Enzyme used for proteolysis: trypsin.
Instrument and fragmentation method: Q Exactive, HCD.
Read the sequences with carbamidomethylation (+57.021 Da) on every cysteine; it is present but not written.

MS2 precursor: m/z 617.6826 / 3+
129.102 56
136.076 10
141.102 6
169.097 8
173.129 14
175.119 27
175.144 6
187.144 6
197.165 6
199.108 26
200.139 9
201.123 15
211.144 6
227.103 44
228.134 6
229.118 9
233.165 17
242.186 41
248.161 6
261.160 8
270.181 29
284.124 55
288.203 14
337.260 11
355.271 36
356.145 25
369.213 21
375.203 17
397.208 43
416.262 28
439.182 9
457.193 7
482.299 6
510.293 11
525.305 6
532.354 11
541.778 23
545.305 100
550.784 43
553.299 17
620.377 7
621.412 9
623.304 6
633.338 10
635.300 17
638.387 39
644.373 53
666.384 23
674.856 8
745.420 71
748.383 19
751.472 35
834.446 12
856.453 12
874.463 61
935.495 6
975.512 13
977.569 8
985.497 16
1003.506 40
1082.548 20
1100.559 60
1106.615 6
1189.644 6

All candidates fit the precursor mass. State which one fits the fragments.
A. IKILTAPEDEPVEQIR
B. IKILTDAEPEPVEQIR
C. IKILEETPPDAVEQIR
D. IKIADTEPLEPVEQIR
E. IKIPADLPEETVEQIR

Option E.

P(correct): 0.99
Assignments: y4 = 545.305 | y6 = 745.420 | y7 = 874.463 | y9 = 1100.559 | PAD internal = 284.124 | y5 = 644.373 | PE internal = 227.103 | IPAD internal = 397.208 | y9(2+) = 550.784 | b2 = 242.186 | y8 = 1003.506 | b6 = 638.387 | b3 = 355.271 | b7 = 751.472 | y3 = 416.262 | y1 = 175.119 | PE-28 internal = 199.108 | PEE internal = 356.145 | y9-18(2+) = 541.778 | y9-18 = 1082.548 | y8-18 = 985.497 | TV internal = 201.123 | TV-28 internal = 173.129 | y2 = 288.203 | y7-18 = 856.453 | b3-18 = 337.260 | DL internal = 229.118 | PA internal = 169.097 | b9 = 977.569 | PEET internal = 457.193 | b6-18 = 620.377 | PA-28 internal = 141.102 | b10 = 1106.615 | PADLPE internal = 623.304 | b11-18 = 1189.644 | IP internal = 211.144